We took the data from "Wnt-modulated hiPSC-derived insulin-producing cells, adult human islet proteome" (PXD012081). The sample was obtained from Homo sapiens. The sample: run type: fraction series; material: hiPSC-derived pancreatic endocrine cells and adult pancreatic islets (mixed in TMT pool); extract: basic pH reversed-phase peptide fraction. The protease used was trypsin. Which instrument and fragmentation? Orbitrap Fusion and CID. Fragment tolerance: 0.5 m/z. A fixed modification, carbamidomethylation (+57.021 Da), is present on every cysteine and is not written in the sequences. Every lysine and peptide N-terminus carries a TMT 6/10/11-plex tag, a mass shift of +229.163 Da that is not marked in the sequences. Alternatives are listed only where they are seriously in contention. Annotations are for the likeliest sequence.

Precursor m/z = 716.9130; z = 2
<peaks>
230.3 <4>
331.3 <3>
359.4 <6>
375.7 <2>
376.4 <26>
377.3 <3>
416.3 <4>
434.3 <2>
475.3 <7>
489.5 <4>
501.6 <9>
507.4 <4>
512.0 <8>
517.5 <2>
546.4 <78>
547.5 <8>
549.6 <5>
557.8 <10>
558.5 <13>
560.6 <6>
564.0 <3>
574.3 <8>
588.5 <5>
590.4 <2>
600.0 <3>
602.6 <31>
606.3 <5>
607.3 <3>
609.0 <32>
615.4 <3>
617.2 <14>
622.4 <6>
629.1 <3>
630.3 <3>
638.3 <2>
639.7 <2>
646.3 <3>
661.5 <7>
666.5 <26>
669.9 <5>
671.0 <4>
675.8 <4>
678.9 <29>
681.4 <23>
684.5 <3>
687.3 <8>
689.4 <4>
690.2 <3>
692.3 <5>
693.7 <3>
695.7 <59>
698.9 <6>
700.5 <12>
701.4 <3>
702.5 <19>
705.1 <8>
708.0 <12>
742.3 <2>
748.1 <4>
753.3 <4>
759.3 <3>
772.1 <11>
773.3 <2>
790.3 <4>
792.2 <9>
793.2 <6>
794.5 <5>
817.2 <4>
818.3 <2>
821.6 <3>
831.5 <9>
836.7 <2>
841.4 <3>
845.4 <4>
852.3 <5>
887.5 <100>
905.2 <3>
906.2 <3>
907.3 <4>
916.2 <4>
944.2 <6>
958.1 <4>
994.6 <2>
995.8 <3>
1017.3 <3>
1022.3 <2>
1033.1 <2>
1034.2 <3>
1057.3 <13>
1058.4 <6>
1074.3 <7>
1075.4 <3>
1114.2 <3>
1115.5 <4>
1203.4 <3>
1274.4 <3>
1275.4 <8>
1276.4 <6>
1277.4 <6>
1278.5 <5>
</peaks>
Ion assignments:
376.4,y1 +K
489.5,y2 +I
546.4,y3 +G
661.5,y4 +N(+0.98)
831.5,y6 +IG
602.6,b3 +EGW
887.5,b6 +IGN(+0.98)
700.5,y5-H2O
574.3,a3
708.0,precursor-H2O++
377.3,y1 isotope
547.5,y3 isotope
Candidate peptides:
  EGWIGN(+0.98)GIK - secure
Error: -0.9 ppm
Explained intensity: 35%
Cleavages seen: 5 of 8
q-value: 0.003
Precursor neutral mass: 1431.811 Da